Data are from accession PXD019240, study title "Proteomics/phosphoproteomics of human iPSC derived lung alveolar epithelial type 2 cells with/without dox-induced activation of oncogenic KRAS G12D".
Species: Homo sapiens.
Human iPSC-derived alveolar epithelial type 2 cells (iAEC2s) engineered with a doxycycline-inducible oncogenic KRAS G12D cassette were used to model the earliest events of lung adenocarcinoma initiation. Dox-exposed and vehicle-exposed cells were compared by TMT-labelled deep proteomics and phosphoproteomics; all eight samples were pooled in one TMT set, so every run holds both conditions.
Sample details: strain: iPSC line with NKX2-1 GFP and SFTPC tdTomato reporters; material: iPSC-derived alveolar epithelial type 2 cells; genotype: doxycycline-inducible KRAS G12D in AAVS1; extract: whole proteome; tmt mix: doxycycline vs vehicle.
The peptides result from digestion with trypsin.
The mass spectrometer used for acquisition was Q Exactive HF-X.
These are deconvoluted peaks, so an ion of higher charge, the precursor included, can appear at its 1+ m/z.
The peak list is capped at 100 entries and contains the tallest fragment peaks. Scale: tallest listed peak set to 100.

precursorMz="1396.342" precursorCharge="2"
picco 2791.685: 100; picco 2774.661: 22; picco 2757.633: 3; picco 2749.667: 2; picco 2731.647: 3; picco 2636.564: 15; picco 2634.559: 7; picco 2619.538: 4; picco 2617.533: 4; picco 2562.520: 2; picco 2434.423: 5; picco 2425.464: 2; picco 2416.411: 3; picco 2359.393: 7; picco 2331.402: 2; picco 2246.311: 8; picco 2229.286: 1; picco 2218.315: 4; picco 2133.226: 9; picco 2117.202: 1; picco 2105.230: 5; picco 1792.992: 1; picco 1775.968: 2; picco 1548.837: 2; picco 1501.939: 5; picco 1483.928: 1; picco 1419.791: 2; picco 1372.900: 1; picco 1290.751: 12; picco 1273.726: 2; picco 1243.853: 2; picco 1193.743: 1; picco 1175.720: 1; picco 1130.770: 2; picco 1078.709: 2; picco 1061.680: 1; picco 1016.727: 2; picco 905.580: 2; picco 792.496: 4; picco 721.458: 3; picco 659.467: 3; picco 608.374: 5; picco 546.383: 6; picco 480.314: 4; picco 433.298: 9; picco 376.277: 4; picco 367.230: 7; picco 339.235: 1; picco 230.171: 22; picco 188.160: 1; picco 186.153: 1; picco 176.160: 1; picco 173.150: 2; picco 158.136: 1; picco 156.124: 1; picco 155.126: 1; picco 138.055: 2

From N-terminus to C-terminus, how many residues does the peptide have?
The peptide is 18 residues long.

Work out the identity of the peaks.
whole tag 230.171; a1 339.235; b1 367.230; y1 376.277; y2 433.298; b2 480.314; y3 546.383; b3 608.374; y4 659.467; b4 721.458; b5 792.496; b6 905.580; y5 1016.727; b7 1061.680; y6 1130.770; b8 1175.720; y7 1243.853; b9-NH3 1273.726; b9 1290.751; y8 1372.900; b10 1419.791; y9-H2O 1483.928; y9 1501.939; b11 1548.837; b13 1775.968; a14 2105.230; b14 2133.226; a15 2218.315; b15-NH3 2229.286; b15 2246.311; a16 2331.402; b16 2359.393; b17 2416.411; y17 2425.464; p 2791.685

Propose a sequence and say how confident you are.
{"(+229.16)-HLQLAIRNDEELNK(+229.16)LLGK(+229.16)": "high, 99%"}

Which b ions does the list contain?
b1, b2, b3, b4, b5, b6, b7, b8, b9, b10, b11, b13, b14, b15, b16 and b17.

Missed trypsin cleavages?
2 left uncut: after R7 and K14.